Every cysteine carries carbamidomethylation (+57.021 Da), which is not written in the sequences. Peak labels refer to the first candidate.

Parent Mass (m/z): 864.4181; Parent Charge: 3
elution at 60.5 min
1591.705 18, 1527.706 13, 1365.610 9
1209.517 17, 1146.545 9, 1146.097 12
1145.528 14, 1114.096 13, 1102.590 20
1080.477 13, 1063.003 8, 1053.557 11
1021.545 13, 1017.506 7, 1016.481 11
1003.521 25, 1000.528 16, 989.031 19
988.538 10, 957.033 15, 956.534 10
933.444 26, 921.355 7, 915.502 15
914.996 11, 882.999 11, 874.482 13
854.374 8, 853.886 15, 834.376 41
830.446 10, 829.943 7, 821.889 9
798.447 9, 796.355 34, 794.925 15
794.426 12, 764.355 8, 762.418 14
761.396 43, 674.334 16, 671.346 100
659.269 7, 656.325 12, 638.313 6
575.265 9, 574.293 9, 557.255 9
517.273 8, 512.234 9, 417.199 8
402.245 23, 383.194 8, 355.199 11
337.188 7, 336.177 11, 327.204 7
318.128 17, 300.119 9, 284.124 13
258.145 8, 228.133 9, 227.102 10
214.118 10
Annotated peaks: {"y_3": 402.245, "y_4": 517.273, "y_5": 574.293, "y_6": 671.346, "y_6^2": 336.177, "y_7": 834.376, "y_8": 933.444, "y_9": 1080.477, "y_10": 1209.517, "y_12": 1365.610, "y_14": 1591.705, "y_14^2": 796.355, "b_3": 318.128, "b_4": 417.199, "b_6": 575.265, "b_7": 674.334, "b_10": 1000.528, "y_9-CH4SO": 1016.481, "y_10-CH4SO": 1145.528, "y_14-CH4SO": 1527.706, "y_14-CH4SO^2": 764.355, "b_3-H2O": 300.119, "b_6-H2O": 557.255, "b_7-H2O": 656.325, "int VN": 214.118, "int PE": 227.102, "int NL": 228.133, "int VTG": 258.145, "int PEG": 284.124, "int VNL": 327.204, "int PEGV": 383.194, "int PEGVE": 512.234, "int PEGVEM(ox)": 659.269}
Candidate peptides:
- TTDVTGVVNLPEGVEM(ox)VM(diox)PGDNIR (very likely, 90%)
Mods: oxidation on M16 and dioxidation on M18
Error: +2.7 ppm
Intensity explained: 57%
Observed mass: 2590.232 Da
Residues the ladder does not order: T1-D3, T5-G6, V8-L10, P11-E12, G13-V14, N22-R24

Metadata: Sample origin: Moorella thermoacetica ATCC 39073. Sample conditions: strain: ATCC 39073; material: spores; treatment: sporulation at 55 °C; medium: meat liver agar; extract: total spore protein extract. The enzyme used for digestion was trypsin. Peptides were fragmented with HCD and the spectra were recorded on Exactive Plus.